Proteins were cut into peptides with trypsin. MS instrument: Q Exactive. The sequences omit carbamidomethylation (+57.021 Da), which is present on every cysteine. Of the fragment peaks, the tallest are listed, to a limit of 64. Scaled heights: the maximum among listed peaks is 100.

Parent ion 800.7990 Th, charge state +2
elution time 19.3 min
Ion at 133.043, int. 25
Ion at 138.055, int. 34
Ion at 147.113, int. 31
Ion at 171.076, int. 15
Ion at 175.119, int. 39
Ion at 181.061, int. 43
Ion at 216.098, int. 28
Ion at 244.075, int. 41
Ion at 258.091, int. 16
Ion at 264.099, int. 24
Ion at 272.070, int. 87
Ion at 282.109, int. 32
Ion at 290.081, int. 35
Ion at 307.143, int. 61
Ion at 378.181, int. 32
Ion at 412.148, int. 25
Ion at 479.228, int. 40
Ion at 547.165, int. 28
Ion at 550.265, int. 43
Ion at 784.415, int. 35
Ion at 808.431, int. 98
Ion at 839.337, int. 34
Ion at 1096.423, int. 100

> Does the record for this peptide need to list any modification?
Nope.

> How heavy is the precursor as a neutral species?
Take the m/z, subtract 1.00728, multiply what remains by 2, and you get 1599.583 Da.

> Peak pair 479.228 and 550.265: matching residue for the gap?
They sit 71.037 apart, and that matches alanine (A) (residue mass 71.037).

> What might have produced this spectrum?
ECTNPCCEATACK
Chance of being right: 0.99
Runners-up: none in contention

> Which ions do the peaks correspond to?
147.113 y1
307.143 y2
378.181 y3
479.228 y4
550.265 y5
839.337 y7
1096.423 y9
290.081 b2
272.070 b2-H2O
216.098 internal TN
258.091 internal PC
547.165 internal PCCE
133.043 imm. C(cam)

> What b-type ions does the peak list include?
b2.

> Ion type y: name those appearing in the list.
y1, y2, y3, y4, y5, y7 and y9.